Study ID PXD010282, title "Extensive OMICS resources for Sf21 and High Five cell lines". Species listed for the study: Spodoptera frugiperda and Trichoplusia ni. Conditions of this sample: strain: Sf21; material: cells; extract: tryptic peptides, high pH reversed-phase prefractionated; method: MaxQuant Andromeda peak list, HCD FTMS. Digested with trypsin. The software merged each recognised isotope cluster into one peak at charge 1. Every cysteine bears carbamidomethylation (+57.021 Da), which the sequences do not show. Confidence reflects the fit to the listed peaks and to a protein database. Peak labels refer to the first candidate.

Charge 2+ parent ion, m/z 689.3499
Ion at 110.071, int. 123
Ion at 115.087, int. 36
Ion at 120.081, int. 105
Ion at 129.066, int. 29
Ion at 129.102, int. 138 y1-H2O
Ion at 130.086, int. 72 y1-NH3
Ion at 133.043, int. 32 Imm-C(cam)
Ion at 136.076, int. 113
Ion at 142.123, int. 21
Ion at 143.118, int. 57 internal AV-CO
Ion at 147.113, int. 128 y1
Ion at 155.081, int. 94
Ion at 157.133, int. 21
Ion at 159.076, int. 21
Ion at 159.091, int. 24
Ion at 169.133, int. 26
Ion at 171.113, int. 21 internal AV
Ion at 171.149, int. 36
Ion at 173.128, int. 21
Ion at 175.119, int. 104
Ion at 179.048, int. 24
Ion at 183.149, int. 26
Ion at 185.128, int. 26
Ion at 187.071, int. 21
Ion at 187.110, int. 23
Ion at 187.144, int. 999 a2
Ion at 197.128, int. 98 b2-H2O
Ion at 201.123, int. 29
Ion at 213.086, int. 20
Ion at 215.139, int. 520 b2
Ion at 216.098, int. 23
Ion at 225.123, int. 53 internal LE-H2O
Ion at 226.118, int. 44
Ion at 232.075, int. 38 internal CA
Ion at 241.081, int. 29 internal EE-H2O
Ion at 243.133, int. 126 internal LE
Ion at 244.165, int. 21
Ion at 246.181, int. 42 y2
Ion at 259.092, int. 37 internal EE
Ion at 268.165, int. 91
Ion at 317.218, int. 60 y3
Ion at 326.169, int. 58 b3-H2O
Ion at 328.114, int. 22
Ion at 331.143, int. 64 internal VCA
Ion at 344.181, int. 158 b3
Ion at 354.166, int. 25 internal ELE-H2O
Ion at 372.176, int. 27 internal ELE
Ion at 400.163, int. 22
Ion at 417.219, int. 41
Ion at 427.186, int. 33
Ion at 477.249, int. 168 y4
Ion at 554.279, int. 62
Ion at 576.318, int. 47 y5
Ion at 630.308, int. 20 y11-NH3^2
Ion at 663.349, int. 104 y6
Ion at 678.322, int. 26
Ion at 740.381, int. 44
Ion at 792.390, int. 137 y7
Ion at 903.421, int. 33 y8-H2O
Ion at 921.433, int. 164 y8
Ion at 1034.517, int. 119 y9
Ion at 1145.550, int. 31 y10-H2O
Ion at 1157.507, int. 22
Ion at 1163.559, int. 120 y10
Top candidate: TLELEESVCAVK (confidence 99%)
PTMs: only the fixed ones
Chemical formula: C58H100N14O22S
Monoisotopic mass: 1376.6857 Da
Mass error: -0.4 ppm
Matched intensity: 73%
Bonds covered: 10 of 11
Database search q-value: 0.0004
Stretches of unproven order: T1-L2